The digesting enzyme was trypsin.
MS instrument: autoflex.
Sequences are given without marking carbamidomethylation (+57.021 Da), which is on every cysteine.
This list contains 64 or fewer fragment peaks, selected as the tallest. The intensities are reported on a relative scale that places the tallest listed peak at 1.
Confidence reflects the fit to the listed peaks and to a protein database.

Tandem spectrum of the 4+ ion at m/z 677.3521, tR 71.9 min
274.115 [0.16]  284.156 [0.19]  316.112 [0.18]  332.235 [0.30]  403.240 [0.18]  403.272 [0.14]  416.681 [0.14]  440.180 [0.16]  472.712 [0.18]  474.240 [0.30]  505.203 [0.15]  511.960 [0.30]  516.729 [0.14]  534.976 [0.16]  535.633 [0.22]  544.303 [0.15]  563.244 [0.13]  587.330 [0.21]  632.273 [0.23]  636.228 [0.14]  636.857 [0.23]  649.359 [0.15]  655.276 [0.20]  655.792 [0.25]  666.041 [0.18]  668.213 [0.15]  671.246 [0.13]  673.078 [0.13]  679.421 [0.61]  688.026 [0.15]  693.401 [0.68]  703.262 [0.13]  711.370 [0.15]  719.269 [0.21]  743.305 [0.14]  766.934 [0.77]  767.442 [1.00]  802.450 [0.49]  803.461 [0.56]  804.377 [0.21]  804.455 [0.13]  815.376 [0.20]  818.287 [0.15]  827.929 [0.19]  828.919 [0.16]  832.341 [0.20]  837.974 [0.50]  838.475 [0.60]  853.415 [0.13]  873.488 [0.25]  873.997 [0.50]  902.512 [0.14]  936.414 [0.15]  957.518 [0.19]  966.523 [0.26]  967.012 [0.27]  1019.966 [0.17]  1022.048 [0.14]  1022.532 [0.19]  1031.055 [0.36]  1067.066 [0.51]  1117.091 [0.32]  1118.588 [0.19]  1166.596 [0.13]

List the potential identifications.
#1 SLLCTAEGEAAAFLVSNHRPPQPLK [99%]

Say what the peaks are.
679.42 = y6; 587.33 = y10++; 636.86 = y11++; 693.40 = y12++; 766.93 = y13++; 802.45 = y14++; 837.97 = y15++; 873.49 = y16++; 966.52 = y18++; 1031.06 = y19++; 711.37 = y20+++; 1117.09 = y21++; 474.24 = b4; 957.52 = y18-H2O++; 1022.05 = y19-H2O++; 1022.53 = y19-NH3++; 1166.60 = b22-H2O++; 316.11 = int(EGE); 767.44 = y13++ M+1; 838.48 = y15++ M+1; 874.00 = y16++ M+1